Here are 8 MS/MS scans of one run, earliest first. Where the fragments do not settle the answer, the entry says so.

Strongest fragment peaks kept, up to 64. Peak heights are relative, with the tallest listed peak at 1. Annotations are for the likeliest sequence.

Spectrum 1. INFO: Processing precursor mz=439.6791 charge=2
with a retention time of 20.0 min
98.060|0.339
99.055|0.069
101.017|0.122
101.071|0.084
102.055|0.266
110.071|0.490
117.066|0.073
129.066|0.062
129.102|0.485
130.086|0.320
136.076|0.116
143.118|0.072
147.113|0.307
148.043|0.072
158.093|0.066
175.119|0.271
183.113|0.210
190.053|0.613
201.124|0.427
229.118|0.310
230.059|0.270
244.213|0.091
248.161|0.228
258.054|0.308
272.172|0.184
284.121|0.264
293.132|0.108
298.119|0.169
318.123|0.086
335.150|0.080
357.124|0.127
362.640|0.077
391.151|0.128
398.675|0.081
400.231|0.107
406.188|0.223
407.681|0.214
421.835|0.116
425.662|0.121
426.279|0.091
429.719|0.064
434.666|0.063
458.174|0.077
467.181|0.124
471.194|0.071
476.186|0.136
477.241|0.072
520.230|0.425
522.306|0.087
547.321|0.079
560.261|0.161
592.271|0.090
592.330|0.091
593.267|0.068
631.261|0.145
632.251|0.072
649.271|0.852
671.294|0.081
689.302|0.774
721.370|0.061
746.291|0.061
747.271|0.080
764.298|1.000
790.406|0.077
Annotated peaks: nothing assigned
Ranked matches: none found

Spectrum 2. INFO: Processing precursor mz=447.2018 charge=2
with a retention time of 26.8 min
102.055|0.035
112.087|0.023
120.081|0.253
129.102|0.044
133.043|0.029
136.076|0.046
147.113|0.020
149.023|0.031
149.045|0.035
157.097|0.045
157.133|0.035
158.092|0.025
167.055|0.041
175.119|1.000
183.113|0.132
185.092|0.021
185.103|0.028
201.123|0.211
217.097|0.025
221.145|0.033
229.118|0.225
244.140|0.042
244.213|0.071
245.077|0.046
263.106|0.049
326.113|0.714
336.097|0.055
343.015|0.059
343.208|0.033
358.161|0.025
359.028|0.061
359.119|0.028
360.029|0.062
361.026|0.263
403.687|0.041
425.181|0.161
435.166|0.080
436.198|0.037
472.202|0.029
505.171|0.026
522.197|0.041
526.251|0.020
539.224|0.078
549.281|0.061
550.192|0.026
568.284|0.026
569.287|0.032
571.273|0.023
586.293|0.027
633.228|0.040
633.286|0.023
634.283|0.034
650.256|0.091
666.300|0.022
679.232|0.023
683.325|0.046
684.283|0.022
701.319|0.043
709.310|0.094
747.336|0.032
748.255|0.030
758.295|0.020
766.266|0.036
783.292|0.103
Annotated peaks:
y(1) +R	175.119
y(3) +TC(+57.02)	436.198
y(4) +L	549.281
y(5) +C(+57.02)	709.310
y(6)^2 +P	403.687
b(2) +SP	185.092
y(1)-NH3	158.092
a(2)	157.097
imm. R-NH3	112.087
imm. C(cam)	133.043
Ranked matches:
- SPC(+57.02)LTC(+57.02)R (highly likely)
Molecular formula: C34H60N12O12S2
Bond coverage: 5 of 6

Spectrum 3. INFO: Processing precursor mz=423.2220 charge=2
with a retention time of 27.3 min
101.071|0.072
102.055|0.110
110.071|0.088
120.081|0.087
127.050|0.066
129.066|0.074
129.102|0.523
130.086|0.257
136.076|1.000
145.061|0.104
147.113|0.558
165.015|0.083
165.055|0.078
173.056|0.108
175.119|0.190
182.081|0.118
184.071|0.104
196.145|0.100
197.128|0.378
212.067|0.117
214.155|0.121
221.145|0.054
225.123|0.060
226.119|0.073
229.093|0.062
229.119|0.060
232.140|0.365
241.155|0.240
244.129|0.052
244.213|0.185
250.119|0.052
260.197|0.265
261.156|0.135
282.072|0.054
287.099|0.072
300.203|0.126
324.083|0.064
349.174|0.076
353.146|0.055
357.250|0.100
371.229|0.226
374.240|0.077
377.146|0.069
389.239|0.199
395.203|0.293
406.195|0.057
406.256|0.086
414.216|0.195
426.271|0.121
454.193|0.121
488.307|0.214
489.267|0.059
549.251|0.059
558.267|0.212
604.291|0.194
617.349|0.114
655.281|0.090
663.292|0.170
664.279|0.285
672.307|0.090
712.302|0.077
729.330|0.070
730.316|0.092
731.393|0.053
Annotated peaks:
y(1) +K	147.113
y(2) +L	260.197
y(3) +E	389.239
y(4) +V	488.307
y(5) +E	617.349
y(6) +N	731.393
b(2) +NN	229.093
y(1)-H2O	129.102
y(1)-NH3	130.086
y(3)-H2O	371.229
b(2)-NH3	212.067
parent-H2O^2	414.216
imm. E	102.055
Ranked matches:
- NNEVELK (highly likely)
Molecular formula: C35H60N10O14
Bond coverage: 6 of 6

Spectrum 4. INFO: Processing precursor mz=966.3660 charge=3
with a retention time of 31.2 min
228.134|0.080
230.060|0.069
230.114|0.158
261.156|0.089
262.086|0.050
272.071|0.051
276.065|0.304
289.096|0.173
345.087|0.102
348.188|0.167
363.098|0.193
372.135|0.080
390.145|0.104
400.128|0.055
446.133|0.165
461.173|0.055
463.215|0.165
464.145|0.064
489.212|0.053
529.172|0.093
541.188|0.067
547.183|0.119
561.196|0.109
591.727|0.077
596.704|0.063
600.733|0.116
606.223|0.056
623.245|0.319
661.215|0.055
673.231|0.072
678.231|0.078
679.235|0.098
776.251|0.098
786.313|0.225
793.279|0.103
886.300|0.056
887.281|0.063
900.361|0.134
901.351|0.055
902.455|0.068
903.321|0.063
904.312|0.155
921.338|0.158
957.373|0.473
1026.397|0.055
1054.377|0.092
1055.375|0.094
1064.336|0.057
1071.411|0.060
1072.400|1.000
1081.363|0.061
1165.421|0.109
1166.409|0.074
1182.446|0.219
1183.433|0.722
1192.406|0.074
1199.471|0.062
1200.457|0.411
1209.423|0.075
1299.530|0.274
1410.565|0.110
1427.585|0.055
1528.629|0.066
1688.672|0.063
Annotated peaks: nothing assigned
Ranked matches: no reliable match

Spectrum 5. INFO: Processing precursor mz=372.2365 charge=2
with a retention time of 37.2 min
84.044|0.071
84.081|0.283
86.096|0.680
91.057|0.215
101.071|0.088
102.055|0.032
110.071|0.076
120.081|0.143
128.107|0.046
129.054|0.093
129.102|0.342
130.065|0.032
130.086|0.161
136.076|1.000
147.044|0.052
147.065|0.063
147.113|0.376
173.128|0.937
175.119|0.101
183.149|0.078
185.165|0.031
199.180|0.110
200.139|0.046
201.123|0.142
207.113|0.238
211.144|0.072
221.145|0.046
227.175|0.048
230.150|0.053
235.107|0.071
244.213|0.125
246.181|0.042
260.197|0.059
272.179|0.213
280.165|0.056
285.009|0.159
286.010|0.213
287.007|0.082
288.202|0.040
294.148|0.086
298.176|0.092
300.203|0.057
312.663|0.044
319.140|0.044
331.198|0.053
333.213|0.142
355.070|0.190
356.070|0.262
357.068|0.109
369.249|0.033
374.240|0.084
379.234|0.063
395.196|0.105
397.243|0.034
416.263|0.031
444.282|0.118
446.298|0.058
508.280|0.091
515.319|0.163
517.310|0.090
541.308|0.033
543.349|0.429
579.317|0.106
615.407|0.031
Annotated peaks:
y(1) +K	147.113
y(2) +V	246.181
y(3) +S	333.213
y(4) +L	446.298
y(5) +P	543.349
y(5)^2	272.179
b(2) +TV	201.123
b(3) +P	298.176
y(1)-H2O	129.102
y(1)-NH3	130.086
b(3)-H2O	280.165
a(2)	173.128
int(VPLS)	397.243
imm. K-NH3	84.081
imm. L/I	86.096
Ranked matches:
- TVPLSVK (highly likely)
Molecular formula: C34H62N8O10
Bond coverage: 5 of 6

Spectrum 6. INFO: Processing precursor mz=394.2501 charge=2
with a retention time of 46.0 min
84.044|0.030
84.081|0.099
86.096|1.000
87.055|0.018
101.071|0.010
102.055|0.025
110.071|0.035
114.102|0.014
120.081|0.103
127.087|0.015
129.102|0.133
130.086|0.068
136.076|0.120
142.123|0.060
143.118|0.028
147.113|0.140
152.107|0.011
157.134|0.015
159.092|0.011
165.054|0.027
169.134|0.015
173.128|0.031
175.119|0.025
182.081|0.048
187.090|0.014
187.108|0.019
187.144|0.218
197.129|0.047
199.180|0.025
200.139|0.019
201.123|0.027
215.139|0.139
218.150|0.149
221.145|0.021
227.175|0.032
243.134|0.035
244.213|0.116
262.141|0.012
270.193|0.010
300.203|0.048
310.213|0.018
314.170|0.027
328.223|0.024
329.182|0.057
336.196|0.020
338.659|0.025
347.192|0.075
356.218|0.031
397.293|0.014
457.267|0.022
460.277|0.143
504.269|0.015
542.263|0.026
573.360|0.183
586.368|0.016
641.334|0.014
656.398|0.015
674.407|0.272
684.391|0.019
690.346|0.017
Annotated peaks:
y(1) +K	147.113
y(2) +A	218.150
y(3) +E	347.192
y(4) +L	460.277
y(5) +I	573.360
y(6) +T	674.407
b(2) +IT	215.139
b(3) +I	328.223
y(1)-H2O	129.102
y(1)-NH3	130.086
y(2)-H2O	200.139
y(2)-NH3	201.123
y(3)-H2O	329.182
y(6)-H2O	656.398
b(2)-H2O	197.129
b(3)-H2O	310.213
a(2)	187.144
int(IL-CO)	199.180
int(IL)	227.175
int(LE)	243.134
int(LEA)	314.170
int(ILE)	356.218
int(TILE)	457.267
imm. E-H2O	84.044
imm. K-NH3	84.081
imm. L/I	86.096
imm. E	102.055
Ranked matches:
- ITILEAK (highly likely)
Molecular formula: C36H66N8O11
Bond coverage: 6 of 6

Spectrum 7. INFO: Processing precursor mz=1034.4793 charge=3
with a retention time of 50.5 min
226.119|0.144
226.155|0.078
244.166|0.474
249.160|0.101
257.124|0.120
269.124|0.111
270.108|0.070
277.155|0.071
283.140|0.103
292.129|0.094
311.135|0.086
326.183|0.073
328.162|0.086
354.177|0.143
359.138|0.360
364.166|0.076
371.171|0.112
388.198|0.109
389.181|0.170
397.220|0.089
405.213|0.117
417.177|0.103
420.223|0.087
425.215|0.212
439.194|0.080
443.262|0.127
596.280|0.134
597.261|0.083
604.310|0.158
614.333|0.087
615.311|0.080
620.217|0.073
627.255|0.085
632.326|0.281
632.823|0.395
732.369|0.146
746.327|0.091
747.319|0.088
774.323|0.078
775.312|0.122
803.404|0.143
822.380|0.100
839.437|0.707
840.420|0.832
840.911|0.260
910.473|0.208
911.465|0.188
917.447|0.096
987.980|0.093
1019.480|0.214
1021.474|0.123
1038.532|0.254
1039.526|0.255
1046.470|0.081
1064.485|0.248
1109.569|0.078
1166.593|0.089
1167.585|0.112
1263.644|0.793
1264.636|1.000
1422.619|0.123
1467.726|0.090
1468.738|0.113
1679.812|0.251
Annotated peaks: nothing assigned
Ranked matches: no peptide assigned

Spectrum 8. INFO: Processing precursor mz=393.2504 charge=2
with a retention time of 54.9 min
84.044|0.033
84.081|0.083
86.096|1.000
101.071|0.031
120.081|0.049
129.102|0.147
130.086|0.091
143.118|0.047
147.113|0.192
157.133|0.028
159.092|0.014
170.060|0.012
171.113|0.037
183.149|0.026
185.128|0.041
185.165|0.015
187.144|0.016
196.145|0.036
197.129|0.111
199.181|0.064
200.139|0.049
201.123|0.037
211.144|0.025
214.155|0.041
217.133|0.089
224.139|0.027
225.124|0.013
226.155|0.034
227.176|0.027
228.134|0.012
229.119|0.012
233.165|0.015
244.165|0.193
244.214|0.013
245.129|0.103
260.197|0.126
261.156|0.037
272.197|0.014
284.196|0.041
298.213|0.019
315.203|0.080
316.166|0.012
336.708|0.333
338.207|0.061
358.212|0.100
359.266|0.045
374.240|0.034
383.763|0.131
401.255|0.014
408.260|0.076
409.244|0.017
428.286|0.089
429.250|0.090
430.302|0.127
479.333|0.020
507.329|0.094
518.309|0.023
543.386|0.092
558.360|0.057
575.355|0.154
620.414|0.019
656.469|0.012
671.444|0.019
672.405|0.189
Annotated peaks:
y(1) +K	147.113
y(2) +P	244.165
y(3) +A	315.203
y(4) +I	428.286
y(5) +F	575.355
y(6) +P	672.405
y(6)^2	336.708
b(2) +IP	211.144
b(3) +F	358.212
y(1)-H2O	129.102
y(1)-NH3	130.086
y(2)-H2O	226.155
a(2)	183.149
int(IA-CO)	157.133
int(IA)	185.128
int(PF-CO)	217.133
int(PF)	245.129
int(PFIA)	429.250
imm. K-NH3	84.081
imm. L/I	86.096
imm. F	120.081
Ranked matches:
- IPFIAPK (highly likely)
Molecular formula: C40H64N8O8
Bond coverage: 6 of 6
Probable second peptide in the scan: QLLAVIK (2+, m/z 392.77): y(2) 260.197, y(3) 359.266, y(4) 430.302, y(5) 543.386, y(6) 656.469

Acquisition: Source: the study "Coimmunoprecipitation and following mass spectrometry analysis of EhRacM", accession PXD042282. The sample under study is from Entamoeba histolytica HM-1:IMSS. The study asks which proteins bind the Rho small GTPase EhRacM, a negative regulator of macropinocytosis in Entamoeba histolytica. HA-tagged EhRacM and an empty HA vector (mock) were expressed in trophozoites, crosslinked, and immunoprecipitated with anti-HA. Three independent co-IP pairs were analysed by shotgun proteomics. Conditions of this sample: strain: HM-1:IMSS; material: trophozoites; genotype: empty vector (pEhEx-HA mock); treatment: DSP crosslinking; medium: BIS medium; extract: anti-HA co-immunoprecipitation eluate. Cleaved with trypsin. Measurements were performed with Orbitrap Fusion Lumos as the instrument.